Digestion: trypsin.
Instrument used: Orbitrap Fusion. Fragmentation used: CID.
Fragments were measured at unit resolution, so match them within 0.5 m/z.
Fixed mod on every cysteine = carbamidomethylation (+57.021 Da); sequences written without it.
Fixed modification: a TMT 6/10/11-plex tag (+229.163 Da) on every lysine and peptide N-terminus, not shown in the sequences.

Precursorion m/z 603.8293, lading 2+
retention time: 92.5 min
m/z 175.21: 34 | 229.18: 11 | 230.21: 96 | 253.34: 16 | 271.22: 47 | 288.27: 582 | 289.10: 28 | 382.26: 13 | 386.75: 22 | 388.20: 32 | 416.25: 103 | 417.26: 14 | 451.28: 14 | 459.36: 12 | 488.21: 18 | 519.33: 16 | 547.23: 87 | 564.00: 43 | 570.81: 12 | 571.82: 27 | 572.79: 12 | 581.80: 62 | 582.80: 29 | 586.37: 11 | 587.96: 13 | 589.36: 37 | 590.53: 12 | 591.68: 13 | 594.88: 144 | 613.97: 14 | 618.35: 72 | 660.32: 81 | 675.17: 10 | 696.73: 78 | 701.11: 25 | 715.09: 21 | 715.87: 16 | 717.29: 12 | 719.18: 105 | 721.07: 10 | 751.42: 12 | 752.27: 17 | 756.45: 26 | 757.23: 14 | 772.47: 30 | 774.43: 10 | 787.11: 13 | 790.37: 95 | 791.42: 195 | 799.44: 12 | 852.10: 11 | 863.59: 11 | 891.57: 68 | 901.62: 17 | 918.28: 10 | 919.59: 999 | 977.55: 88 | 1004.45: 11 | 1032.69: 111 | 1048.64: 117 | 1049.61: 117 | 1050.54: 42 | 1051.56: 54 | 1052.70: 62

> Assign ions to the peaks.
y1 +R = 175.21, y2 +L = 288.27, y5 +TAE = 589.36, y6 +A = 660.32, y7 +M = 791.42, b1 +W = 416.25, b2 +M = 547.23, b3 +A = 618.35, b4 +T = 719.18, b5 +A = 790.37, b6 +E = 919.59, b7 +L = 1032.69, y2-NH3 = 271.22, b5-H2O = 772.47, a1 = 388.20, a6 = 891.57, precursor-H2O++ = 594.88, y5 13C = 590.53

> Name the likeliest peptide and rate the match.
WMATAELR - 99%

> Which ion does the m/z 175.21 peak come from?
m/z 175.21, ion y1, the last residue (R), charge 1+.

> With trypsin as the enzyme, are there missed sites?
No.

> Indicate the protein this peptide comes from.
Carbohydrate-binding family 6 protein (PAPYR_5416, A0ABQ8UME9), residues 392 to 399.

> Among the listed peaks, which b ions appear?
b1, b2, b3, b4, b5, b6 and b7.